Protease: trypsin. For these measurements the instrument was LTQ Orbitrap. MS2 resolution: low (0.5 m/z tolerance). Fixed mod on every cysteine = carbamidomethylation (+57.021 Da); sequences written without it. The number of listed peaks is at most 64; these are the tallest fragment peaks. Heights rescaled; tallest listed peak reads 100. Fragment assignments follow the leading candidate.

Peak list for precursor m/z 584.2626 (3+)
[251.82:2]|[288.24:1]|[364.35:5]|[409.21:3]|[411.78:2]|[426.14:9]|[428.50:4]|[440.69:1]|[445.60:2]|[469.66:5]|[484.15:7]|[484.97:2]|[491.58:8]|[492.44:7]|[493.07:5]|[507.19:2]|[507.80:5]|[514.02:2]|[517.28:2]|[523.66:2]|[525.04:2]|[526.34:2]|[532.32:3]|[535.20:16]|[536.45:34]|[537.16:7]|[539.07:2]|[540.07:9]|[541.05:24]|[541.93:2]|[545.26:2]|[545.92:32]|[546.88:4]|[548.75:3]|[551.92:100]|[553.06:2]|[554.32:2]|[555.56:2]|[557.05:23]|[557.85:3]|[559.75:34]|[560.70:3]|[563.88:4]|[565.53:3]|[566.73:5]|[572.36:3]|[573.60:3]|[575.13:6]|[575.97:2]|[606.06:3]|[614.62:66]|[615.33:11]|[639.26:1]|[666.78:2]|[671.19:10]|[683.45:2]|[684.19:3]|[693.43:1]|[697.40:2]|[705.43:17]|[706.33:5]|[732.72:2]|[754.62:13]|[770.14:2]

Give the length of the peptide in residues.
Peptide length = 15 residues.

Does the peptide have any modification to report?
Yes; phosphorylation on S4.

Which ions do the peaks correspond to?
{"y10^2": 614.62, "y11^2": 671.19, "y12^2": 754.62, "y12-98^2": 705.43, "b5-98": 426.14, "y9^2 or b11-98^2": 557.05, "parent-98^3": 551.92}

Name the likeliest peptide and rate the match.
GGES[Phospho]LDEQQGERIPR - 0.99

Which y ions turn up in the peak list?
y10, y11 and y12.

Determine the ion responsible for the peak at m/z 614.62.
m/z 614.62 = y10^2; the last 10 residues (DEQQGERIPR), charge 2+.

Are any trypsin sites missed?
1, namely after R12.